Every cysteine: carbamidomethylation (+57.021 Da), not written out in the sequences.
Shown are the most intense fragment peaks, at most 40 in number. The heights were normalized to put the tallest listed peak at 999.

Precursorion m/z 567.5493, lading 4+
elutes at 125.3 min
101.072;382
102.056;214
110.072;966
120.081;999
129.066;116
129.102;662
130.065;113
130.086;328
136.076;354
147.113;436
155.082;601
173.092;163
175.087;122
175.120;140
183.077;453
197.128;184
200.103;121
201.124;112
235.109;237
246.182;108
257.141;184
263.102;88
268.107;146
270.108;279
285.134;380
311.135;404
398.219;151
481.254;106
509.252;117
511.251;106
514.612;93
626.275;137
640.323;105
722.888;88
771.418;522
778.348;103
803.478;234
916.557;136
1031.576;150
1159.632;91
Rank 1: EAQLFHPGDLQDLSNRVTVK, fairly confident, 90%
Modified residues: none; Chemical formula: C99H159N29O32; Theoretical neutral mass: 2266.1706 Da; Error: -1.1 ppm; Backbone bonds with an ion: 8 of 19; From protein: LIM domain only protein 7 (LMO7, Q8WWI1); Observed mass: 2266.168 Da
Assignments:
* 120.081 = immonium F
* 110.072 = immonium H
* 129.102 = y1-H2O
* 155.082 = internal-PG
* 771.418 = y14++
* 183.077 = b2-H2O
* 147.113 = y1
* 311.135 = b3-H2O
* 101.072 = immonium Q
* 285.134 = internal-FH
* 130.086 = y1-NH3
* 270.108 = internal-PGD
* 803.478 = y7
* 102.056 = a1
* 257.141 = internal-FH-CO
* 173.092 = a2
* 398.219 = internal-LFH
* 1031.576 = y9
* 626.275 = internal-PGDLQD
* 916.557 = y8
* 200.103 = internal-AQ
* 201.124 = internal-LS
* 246.182 = y2
* 511.251 = internal-PGDLQ
* 514.612 = y14+++
* 1159.632 = y10
* 722.888 = y13++

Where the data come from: Source organism: Homo sapiens. Sample conditions: material: primary fibroblasts; treatment: untreated control; extract: nuclear protein fraction; method: LC-MS/MS Q Exactive, data-dependent, label-free. The protein sample was treated with trypsin for digestion. The technique used to fragment the peptides was HCD.